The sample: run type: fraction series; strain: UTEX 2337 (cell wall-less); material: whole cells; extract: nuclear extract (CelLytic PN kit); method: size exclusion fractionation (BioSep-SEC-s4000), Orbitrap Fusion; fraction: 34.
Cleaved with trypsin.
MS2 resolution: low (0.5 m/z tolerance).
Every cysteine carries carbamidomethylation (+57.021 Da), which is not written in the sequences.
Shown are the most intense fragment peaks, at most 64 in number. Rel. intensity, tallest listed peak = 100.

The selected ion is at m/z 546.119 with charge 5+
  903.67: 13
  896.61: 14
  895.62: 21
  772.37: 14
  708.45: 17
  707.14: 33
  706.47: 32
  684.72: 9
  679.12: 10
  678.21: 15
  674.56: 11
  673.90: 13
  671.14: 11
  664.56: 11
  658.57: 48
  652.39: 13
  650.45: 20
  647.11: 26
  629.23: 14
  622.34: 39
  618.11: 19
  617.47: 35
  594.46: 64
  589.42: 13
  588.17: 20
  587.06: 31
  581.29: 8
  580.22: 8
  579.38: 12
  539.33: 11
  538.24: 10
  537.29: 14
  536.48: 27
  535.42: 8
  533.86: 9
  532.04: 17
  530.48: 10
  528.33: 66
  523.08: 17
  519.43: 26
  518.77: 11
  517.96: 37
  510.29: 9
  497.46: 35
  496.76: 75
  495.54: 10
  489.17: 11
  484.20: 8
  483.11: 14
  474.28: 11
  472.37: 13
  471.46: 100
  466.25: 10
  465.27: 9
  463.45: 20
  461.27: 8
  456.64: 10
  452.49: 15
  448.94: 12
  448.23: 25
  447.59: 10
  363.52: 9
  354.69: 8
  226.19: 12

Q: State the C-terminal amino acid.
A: Lysine [K].

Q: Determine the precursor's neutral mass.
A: With 1.00728 as the proton mass, (m/z − 1.00728) × 5 = 2725.559 Da.

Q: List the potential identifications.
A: AAAAKPAAPKPAAAKPAAPQPAAPKPAAPK (99%)

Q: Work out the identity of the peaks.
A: [(483.11, "y5"), (708.45, "y7 +PK"), (587.06, "y12++"), (622.34, "y13++ +A"), (706.47, "y15++ +PA"), (471.46, "y15+++"), (617.47, "y20+++"), (510.29, "b6"), (652.39, "b8 +AA"), (658.57, "b15++"), (707.14, "b16++ +P"), (226.19, "y2-H2O"), (594.46, "b14++ or b20+++")]

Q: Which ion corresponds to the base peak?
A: m/z 471.46 represents y15+++, namely the last 15 residues (PAAPQPAAPKPAAPK), charge 3+.

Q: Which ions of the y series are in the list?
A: y5, y7, y12, y13, y15 and y20.

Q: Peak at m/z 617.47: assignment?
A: The identity of the m/z 617.47 peak is y20+++: the last 20 residues (PAAAKPAAPQPAAPKPAAPK), charge 3+.